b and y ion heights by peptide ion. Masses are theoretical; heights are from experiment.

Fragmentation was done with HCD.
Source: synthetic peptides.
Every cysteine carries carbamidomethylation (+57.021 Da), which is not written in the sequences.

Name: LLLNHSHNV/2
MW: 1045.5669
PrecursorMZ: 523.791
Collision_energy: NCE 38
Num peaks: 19
118.086 7 y(1)
227.175 100 b(2)
232.129 24 y(2)
297.143 6 y(5)²⁺
340.259 5 b(3)
354.165 11 y(6)²⁺
369.188 70 y(3)
408.230 12 b(7)²⁺
410.707 8 y(7)²⁺
454.302 3 b(4)
456.220 45 y(4)
467.249 11 y(8)²⁺
591.361 7 b(5)
593.279 40 y(5)
678.393 8 b(6)
707.322 38 y(6)
815.452 7 b(7)
820.406 47 y(7)
933.490 11 y(8)

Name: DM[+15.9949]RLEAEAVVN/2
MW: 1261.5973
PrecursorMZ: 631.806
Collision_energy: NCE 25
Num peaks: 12
133.061 75 y(1)
232.129 71 y(2)
331.198 6 y(3)
431.192 13 b(7)²⁺
466.711 91 b(8)²⁺
516.245 72 b(9)²⁺
565.779 24 b(10)²⁺
574.292 8 y(10)²⁺
861.377 14 b(7)
932.414 73 b(8)
1031.483 100 b(9)
1130.551 28 b(10)

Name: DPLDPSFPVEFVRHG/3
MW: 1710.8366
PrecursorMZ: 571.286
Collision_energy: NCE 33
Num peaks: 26
213.087 45 b(2)
234.638 1 y(4)²⁺
326.171 55 b(3)
369.199 14 y(3)
372.693 6 y(6)²⁺
422.227 2 y(7)²⁺
441.198 61 b(4)
468.268 17 y(4)
470.754 74 y(8)²⁺
538.251 3 b(5)
544.288 35 y(9)²⁺
587.804 10 y(10)²⁺
615.336 43 y(5)
625.283 8 b(6)
636.330 96 y(11)²⁺
693.844 17 y(12)²⁺
744.379 72 y(6)
750.380 5 b(13)²⁺
750.386 5 y(13)²⁺
772.351 35 b(7)
843.447 24 y(7)
940.500 100 y(8)
968.472 2 b(9)
1087.568 7 y(9)
1174.600 7 y(10)
1271.653 1 y(11)

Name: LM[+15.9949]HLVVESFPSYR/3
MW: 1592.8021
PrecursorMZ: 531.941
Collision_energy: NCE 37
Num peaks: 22
175.119 12 y(1)
256.138 1 b(4)²⁺
261.127 1 b(2)
261.637 24 y(4)²⁺
305.673 1 b(5)²⁺
338.182 5 y(2)
355.207 1 b(6)²⁺
398.186 18 b(3)
419.728 1 b(7)²⁺
425.214 22 y(3)
463.244 1 b(8)²⁺
511.270 19 b(4)
522.267 100 y(4)
610.338 20 b(5)
669.336 7 y(5)
709.407 6 b(6)
756.367 15 y(6)
838.449 2 b(7)
885.410 6 y(7)
925.481 2 b(8)
984.479 1 y(8)
1083.547 1 y(9)